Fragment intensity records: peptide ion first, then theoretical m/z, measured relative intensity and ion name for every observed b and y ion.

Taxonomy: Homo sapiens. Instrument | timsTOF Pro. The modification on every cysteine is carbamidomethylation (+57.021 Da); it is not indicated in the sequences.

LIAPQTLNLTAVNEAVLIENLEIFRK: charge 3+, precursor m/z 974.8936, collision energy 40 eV
Mz 227.175 Int 708 = b2, Mz 523.324 Int 757 = b5, Mz 524.793 Int 923 = y8++, Mz 624.372 Int 592 = b6, Mz 687.411 Int 786 = y11++, Mz 692.409 Int 767 = y5, Mz 737.456 Int 699 = b7, Mz 844.473 Int 97 = y14++, Mz 851.499 Int 524 = b8, Mz 964.583 Int 1000 = b9
Mz 980.049 Int 495 = y17++, Mz 1048.579 Int 107 = y8, Mz 1093.613 Int 379 = y19++, Mz 1161.663 Int 456 = y9

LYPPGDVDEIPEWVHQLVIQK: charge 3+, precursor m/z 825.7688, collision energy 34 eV
Mz 277.155 Int 892 = b2, Mz 388.255 Int 797 = y3, Mz 688.888 Int 946 = y11++, Mz 728.466 Int 426 = y6, Mz 857.404 Int 912 = b8, Mz 865.525 Int 500 = y7, Mz 964.594 Int 169 = y8, Mz 974.512 Int 453 = y16++, Mz 1051.549 Int 426 = y18++, Mz 1100.076 Int 1000 = y19++
Mz 1101.068 Int 297 = b19++

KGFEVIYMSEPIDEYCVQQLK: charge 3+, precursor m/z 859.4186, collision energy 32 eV
Mz 388.255 Int 270 = y3, Mz 516.314 Int 506 = y4, Mz 534.263 Int 388 = y8++, Mz 591.777 Int 445 = y9++, Mz 615.382 Int 224 = y5, Mz 696.845 Int 1000 = y11++, Mz 697.855 Int 604 = b12++, Mz 761.366 Int 262 = y12++, Mz 775.413 Int 460 = y6, Mz 819.890 Int 342 = b14++
Mz 938.476 Int 34 = y7, Mz 1067.519 Int 251 = y8, Mz 1122.532 Int 240 = y18++, Mz 1182.546 Int 243 = y9, Mz 1295.630 Int 167 = y10, Mz 1392.683 Int 99 = y11, Mz 1394.702 Int 179 = b12